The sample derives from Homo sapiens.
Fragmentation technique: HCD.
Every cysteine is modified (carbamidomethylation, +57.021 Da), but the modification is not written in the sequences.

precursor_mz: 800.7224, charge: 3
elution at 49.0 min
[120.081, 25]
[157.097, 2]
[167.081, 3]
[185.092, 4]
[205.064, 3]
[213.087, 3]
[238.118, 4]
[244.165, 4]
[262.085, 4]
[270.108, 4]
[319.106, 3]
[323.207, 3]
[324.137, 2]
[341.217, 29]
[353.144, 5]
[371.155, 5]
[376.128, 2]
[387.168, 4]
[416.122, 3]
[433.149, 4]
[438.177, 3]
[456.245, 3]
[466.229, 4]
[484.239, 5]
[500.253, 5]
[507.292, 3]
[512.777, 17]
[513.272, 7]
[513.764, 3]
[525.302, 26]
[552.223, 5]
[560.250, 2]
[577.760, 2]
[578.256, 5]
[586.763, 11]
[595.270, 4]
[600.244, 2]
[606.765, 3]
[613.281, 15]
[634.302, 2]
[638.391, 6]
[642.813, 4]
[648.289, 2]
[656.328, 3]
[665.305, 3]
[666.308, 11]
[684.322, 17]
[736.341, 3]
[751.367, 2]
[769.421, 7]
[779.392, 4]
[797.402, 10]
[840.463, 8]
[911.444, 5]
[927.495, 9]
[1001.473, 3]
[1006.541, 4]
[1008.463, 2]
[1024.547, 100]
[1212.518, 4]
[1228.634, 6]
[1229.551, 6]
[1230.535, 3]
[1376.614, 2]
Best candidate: PDGTLEALNNM[Oxidation]GFPSAMLPSPPK
Chance of being right: 0.99
Mods: oxidation on M11 | Molecular formula: C105H166N26O34S2 | Monoisotopic mass: 2399.1501 Da | Mass error: -2.0 ppm | Backbone bonds with an ion: 18 of 22 | Order taken from the database: P1-D2, N10-M11, P19-S20, P22-K23
Matched peaks:
[120.081, 25] imm. F
[157.097, 2] unassigned
[167.081, 3] unassigned
[185.092, 4] a2
[205.064, 3] M[Oxidation]G internal
[213.087, 3] b2
[238.118, 4] unassigned
[244.165, 4] y2
[262.085, 4] NM[Oxidation] internal
[270.108, 4] b3
[319.106, 3] NM[Oxidation]G internal
[323.207, 3] y3-H2O
[324.137, 2] unassigned
[341.217, 29] y3
[353.144, 5] b4-H2O
[371.155, 5] b4
[376.128, 2] NNM[Oxidation] internal
[387.168, 4] PSAM internal
[416.122, 3] unassigned
[433.149, 4] NNM[Oxidation]G internal
[438.177, 3] unassigned
[456.245, 3] a5
[466.229, 4] b5-H2O
[484.239, 5] b5
[500.253, 5] PSAML internal
[507.292, 3] y5-H2O
[512.777, 17] y10^2+
[513.272, 7] unassigned
[513.764, 3] unassigned
[525.302, 26] y5
[552.223, 5] unassigned
[560.250, 2] unassigned
[577.760, 2] unassigned
[578.256, 5] unassigned
[586.763, 11] unassigned
[595.270, 4] b6-H2O
[600.244, 2] unassigned
[606.765, 3] unassigned
[613.281, 15] b6
[634.302, 2] unassigned
[638.391, 6] y6
[642.813, 4] unassigned
[648.289, 2] unassigned
[656.328, 3] a7
[665.305, 3] unassigned
[666.308, 11] b7-H2O
[684.322, 17] b7
[736.341, 3] unassigned
[751.367, 2] unassigned
[769.421, 7] y7
[779.392, 4] b8-H2O
[797.402, 10] b8
[840.463, 8] y8
[911.444, 5] b9
[927.495, 9] y9
[1001.473, 3] unassigned
[1006.541, 4] y10-H2O
[1008.463, 2] b10-NH3
[1024.547, 100] y10
[1212.518, 4] b12-NH3
[1228.634, 6] y12
[1229.551, 6] b12
[1230.535, 3] unassigned
[1376.614, 2] b13